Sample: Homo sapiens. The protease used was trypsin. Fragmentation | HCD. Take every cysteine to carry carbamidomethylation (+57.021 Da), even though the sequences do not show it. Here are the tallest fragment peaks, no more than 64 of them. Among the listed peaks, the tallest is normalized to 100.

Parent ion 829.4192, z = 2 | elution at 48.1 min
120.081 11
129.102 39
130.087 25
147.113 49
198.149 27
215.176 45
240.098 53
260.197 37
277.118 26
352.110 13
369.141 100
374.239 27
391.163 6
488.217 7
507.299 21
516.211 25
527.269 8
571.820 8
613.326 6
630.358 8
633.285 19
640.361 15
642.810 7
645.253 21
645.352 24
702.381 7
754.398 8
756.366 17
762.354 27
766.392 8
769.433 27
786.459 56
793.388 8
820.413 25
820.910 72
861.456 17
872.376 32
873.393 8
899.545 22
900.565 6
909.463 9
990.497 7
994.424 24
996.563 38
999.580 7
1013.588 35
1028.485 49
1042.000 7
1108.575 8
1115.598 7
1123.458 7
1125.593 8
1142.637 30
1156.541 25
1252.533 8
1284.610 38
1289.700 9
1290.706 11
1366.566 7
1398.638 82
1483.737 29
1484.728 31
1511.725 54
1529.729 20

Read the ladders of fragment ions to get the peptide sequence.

Given a precursor m/z of 829.4192 and a charge of 2+, the neutral mass equals 1656.824 Da.

y ions: C-terminus first, starting mass water plus a proton (19.018):
y1 147.113: +128.095 = K
y2 260.197: +113.084 = L/I
y3 374.239: +114.042 = N
y5 630.358: +256.119 = a mass that would fit Q + Q
y6 786.459: +156.101 = R
y7 899.545: +113.086 = L/I
y8 1013.588: +114.043 = N
y9 1142.637: +129.049 = E
y10 1289.700: +147.063 = F
Step from the last y ion to MH+: 368.13 = a gap, not read here

b series, read from the N-terminus, beginning at a proton (1.007):
b(n) 240.098: +239.091 = a gap, not read here
b(n) 369.141: +129.043 = E
b(n) 516.211: +147.070 = F
b(n) 645.253: +129.042 = E
b(n) 872.376: +227.123 = a gap that could be A + R, or L/I + N, or Q + V
b(n) 1028.485: +156.109 = R
b(n) 1156.541: +128.056 = Q
b(n) 1284.610: +128.069 = Q
b(n) 1398.638: +114.028 = N
b(n) 1511.725: +113.087 = L/I
From the last b ion up to MH+ less water: 128.10 = K

Putting the steps together: <239.091>EFENLRQQNLK. This is not a full sequence. Each L may be isoleucine.

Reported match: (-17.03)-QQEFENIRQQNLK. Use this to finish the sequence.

239.091 Da is (-17.03)-QQ, whose residues add up to 239.091.
Whole peptide: calculated 1656.822 Da, measured 1656.824.

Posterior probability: 0.99
Fragment assignments: y1 = 147.113 | y2 = 260.197 | y3 = 374.239 | y5 = 630.358 | y6 = 786.459 | y7 = 899.545 | y8 = 1013.588 | y8 2+ = 507.299 | y9 = 1142.637 | y9 2+ = 571.820 | y10 = 1289.700 | y10 2+ = 645.352 | b2 = 240.098 | b3 = 369.141 | b4 = 516.211 | b5 = 645.253 | b7 = 872.376 | b8 = 1028.485 | b9 = 1156.541 | b10 = 1284.610 | b10 2+ = 642.810 | b11 = 1398.638 | b12 = 1511.725 | b12 2+ = 756.366 | y1-H2O = 129.102 | y1-NH3 = 130.087 | y5-NH3 = 613.326 | y6-NH3 = 769.433 | y8-NH3 = 996.563 | y9-NH3 = 1125.593 | b3-NH3 = 352.110 | a4 = 488.217 | a12 = 1483.737 | prec-H2O 2+ = 820.413 | prec-NH3 2+ = 820.910 | int(EF) = 277.118 | int(FEN) = 391.163 | int(RQQN) = 527.269 | Imm-F = 120.081 | y10 iso1 = 1290.706 | a12 iso1 = 1484.728